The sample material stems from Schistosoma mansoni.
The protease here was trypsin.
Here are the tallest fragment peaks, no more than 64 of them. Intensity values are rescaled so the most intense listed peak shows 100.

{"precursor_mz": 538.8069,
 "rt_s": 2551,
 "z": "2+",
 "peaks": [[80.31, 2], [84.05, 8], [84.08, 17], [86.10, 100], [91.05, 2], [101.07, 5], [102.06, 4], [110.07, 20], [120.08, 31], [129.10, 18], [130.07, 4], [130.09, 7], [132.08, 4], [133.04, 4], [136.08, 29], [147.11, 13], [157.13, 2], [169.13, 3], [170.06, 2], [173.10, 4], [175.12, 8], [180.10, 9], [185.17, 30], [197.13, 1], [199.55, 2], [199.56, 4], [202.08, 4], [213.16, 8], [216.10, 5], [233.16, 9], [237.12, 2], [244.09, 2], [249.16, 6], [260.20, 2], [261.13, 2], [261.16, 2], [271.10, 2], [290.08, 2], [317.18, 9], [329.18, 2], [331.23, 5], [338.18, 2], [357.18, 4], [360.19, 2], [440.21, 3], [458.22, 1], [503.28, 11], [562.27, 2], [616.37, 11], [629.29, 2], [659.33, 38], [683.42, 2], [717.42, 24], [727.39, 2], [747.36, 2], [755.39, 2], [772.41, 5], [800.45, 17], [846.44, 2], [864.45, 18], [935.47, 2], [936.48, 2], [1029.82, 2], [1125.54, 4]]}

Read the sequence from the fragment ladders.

The neutral mass of the precursor (m/z 538.8069, 2+) is 1075.599 Da.

The y series goes from the C-terminus, and its starting value is water plus a proton (19.018):
y1 147.11: +128.09 = K
y2 260.20: +113.09 = L/I
y3 331.23: +71.03 = A
y5 503.28: +172.05 = a gap that could be D + G
y6 616.37: +113.09 = L/I
y7 717.42: +101.05 = T
y8 864.45: +147.03 = M(+15.99)
From the last y ion up to MH+: 212.16 = a gap that could be L/I + V

b series read N-terminus first; origin at a proton (1.007):
b2 213.16: +212.15 = a gap that could be L/I + V
b3 360.19: +147.03 = M(+15.99)

So far the sequence reads (212.15 Da)M(+15.99)TL(172.05 Da)ALK, with masses in place of the unread parts. L = Leu or Ile.

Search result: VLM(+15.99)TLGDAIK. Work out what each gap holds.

212.15: VL, 212.152 by calculation
172.05: GD, 172.048 by calculation
Calculated mass 1075.595 Da; observed 1075.599 Da.

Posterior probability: 99%
Explained peaks: imm(K-NH3) = 84.08 | imm(L/I) = 86.10 | y1-H2O = 129.10 | y1-NH3 = 130.09 | y1 = 147.11 | a2 = 185.17 | b2 = 213.16 | internal-GDA = 244.09 | y2 = 260.20 | internal-LM(+15.99) = 261.13 | y3 = 331.23 | internal-LGDA = 357.18 | b3 = 360.19 | y5 = 503.28 | y6 = 616.37 | y7 = 717.42 | y8-CH4SO = 800.45 | y8-H2O = 846.44 | y8 = 864.45